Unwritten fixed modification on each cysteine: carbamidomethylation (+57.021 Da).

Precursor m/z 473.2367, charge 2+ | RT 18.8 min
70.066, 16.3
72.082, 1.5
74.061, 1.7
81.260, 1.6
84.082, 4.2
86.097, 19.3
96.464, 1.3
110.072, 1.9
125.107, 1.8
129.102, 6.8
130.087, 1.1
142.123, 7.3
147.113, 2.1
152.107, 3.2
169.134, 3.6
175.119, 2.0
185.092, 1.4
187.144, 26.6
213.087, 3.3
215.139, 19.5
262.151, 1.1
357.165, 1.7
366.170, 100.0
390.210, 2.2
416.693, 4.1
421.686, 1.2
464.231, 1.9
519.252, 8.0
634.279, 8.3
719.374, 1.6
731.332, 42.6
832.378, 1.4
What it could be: {"LTPDEQSR": 0.99}
Theoretical neutral mass: 944.4563 Da | Error: +2.7 ppm | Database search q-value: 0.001 | Source protein: Ile-2 (WBGene00098765, A0A454XRA0) | Residues: 77-84 | Taxon: Pristionchus pacificus | Residues whose order the peaks leave open: none
Interpreted peaks:
366.170 y6++
731.332 y6
187.144 a2
215.139 b2
86.097 Imm-L/I
70.066 Imm-P
634.279 y5
519.252 y4
416.693 y7++
213.087 int PD
390.210 y3
175.119 y1
464.231 prec-H2O++
357.165 y6-H2O++
74.061 Imm-T
185.092 int PD-CO
832.378 y7
262.151 y2

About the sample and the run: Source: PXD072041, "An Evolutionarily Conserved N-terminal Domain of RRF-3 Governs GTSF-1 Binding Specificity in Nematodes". The study's record names Caenorhabditis briggsae and Pristionchus pacificus. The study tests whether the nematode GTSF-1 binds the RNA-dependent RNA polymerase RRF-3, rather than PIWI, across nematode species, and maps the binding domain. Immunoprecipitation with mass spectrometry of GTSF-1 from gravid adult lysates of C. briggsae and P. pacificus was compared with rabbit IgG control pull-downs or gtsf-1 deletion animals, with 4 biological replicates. Conditions of this sample: material: whole animals (gravid adults); genotype: wild type; treatment: IgG control (rabbit IgG); time: adult; extract: immunoprecipitation. Proteins were proteolysed with trypsin. Acquisition details: instrument Q Exactive Plus, fragmentation HCD.